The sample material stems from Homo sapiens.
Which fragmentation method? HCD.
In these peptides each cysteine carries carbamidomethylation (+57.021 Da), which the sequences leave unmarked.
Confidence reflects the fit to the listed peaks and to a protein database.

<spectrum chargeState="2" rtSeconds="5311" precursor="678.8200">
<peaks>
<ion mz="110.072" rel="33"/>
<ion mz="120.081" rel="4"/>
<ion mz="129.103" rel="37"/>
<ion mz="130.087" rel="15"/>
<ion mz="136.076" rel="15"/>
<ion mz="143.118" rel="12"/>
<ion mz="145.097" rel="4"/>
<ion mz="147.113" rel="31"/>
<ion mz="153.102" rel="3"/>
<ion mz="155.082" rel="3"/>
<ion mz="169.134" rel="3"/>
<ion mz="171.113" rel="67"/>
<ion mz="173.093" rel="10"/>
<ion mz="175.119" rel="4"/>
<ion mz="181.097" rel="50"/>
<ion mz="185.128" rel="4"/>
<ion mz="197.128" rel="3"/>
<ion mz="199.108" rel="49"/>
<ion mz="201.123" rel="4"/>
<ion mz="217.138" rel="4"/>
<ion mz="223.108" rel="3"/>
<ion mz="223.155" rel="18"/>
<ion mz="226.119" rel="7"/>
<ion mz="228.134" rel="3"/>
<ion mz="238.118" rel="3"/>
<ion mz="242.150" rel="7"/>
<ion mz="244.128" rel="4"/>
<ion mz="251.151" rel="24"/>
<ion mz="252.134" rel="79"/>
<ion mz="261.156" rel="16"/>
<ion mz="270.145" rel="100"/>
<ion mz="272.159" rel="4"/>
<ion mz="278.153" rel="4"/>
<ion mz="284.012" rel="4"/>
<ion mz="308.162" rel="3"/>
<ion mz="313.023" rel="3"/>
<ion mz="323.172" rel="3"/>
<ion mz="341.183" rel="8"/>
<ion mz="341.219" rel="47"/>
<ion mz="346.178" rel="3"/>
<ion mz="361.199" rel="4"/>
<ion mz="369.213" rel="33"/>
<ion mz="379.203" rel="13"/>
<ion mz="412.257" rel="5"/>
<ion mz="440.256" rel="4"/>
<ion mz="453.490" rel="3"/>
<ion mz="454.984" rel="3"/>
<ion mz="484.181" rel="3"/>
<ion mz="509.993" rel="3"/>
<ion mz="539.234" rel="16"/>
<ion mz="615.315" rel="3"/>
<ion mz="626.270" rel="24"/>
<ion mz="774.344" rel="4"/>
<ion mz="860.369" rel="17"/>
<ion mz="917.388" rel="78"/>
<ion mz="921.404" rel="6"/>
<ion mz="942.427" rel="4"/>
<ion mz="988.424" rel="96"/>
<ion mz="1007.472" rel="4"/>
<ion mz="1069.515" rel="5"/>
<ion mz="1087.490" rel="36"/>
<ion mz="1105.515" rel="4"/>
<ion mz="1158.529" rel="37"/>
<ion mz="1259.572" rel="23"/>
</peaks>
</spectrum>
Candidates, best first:
#1 PTAVAGSFSCTMK | almost certain
Mods: only the fixed ones; Molecular formula: C57H93N15O19S2; Calculated mass: 1355.6214 Da; Error: +3.0 ppm; Share of listed intensity explained: 80%; From protein: Coatomer subunit gamma-2 (COPG2, Q9UBF2); Location: 714-726; Measured neutral mass: 1355.625 Da
Assignments: Imm-F at 120.081 | y1-H2O at 129.103 | y1-NH3 at 130.087 | TA-CO internal at 145.097 | y1 at 147.113 | TA-H2O internal at 155.082 | a2 at 171.113 | TA internal at 173.093 | b2-H2O at 181.097 | b2 at 199.108 | VAG internal at 228.134 | a3 at 242.150 | b3-H2O at 252.134 | b3 at 270.145 | TAV internal at 272.159 | y2 at 278.153 | a4 at 341.219 | b4 at 369.213 | y3 at 379.203 | a5 at 412.257 | b5 at 440.256 | y4 at 539.234 | y5 at 626.270 | y7 at 860.369 | y8 at 917.388 | y9 at 988.424 | y10 at 1087.490 | y11 at 1158.529 | y12 at 1259.572